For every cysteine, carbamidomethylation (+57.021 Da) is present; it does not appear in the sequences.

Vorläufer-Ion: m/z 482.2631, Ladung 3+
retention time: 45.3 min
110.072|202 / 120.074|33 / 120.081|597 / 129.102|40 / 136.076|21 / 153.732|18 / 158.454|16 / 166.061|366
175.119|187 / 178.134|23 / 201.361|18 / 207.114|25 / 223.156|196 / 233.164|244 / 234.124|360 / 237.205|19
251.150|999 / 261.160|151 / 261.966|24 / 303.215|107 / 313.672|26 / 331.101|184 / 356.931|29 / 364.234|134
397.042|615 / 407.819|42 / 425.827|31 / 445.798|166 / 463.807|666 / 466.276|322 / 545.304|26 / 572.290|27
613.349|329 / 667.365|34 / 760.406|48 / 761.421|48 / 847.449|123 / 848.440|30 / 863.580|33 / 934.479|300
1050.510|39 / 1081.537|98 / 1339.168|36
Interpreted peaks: y1 = 175.119, y2 = 303.215, y3 = 466.276, y4 = 613.349, y5 = 760.406, y6 = 847.449, y7 = 934.479, y8 = 1081.537, b2 = 251.150, b3 = 364.234, b6-H2O = 667.365, a2 = 223.156, internal IF-CO = 233.164, internal IF = 261.160, immonium H = 110.072, immonium F = 120.081, immonium Y = 136.076
Proposed sequence: IHIFSSFFYKR
P(correct): 0.99
Alternative assignments: none close
PTMs: none | Mass error: +0.8 ppm | Matched intensity: 58% | Bonds covered: 9 of 10 | Protein's organism: Homo sapiens | Precursor neutral mass: 1443.767 Da | Residues the ladder does not order: I1-H2

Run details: The sample comes from Homo sapiens. Enzyme: trypsin. Fragment ions were generated by HCD.